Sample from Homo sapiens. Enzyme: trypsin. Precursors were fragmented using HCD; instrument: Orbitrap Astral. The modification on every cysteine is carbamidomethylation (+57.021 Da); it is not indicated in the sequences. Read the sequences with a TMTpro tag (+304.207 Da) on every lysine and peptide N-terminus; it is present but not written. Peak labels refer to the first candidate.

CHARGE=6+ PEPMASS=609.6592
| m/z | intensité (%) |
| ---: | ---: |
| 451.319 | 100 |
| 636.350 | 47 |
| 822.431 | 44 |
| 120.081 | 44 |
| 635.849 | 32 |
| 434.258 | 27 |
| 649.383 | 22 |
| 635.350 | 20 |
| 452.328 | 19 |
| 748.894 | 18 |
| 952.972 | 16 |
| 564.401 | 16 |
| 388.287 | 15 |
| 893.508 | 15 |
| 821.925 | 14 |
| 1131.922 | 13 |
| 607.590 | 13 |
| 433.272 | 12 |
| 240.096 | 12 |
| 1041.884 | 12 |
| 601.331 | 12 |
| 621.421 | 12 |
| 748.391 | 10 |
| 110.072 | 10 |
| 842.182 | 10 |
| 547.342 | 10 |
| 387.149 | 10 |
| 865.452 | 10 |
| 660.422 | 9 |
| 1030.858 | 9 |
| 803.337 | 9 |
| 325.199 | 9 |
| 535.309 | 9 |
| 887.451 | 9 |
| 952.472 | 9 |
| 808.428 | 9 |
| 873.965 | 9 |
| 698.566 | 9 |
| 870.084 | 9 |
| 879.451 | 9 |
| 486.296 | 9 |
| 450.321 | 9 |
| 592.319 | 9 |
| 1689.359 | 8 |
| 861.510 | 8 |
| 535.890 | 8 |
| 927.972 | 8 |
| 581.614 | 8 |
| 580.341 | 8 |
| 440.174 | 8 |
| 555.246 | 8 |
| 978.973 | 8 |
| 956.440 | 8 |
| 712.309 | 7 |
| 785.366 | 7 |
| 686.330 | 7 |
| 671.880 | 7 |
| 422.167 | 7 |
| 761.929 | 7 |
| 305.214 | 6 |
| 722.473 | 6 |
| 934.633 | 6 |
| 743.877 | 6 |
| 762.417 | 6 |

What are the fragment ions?
451.319	y1
564.401	y2
621.421	y3
722.473	y4
934.633	y6
433.272	b1
580.341	b2
861.510	b5
535.309	b7(2+)
635.350	b9(2+)
748.391	b11(2+)
821.925	b12(2+)
887.451	b13(2+)
387.149	internal EQE
110.072	immonium H
120.081	immonium F
305.214	tag ion
748.894	b11(2+) 13C

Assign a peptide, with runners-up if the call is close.
QFAPIHAEAPEFMEMSVEQEILVTGIK (secure, 99%)

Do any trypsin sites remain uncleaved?
The peptide contains none.

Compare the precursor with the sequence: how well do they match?
Expected m/z 609.6602; deviation -1.7 ppm.

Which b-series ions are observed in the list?
b1, b2, b5, b7, b9, b11, b12 and b13.

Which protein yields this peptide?
ATP synthase F(1) complex subunit beta, mitochondrial (ATP5F1B, P06576), residues 162 to 188.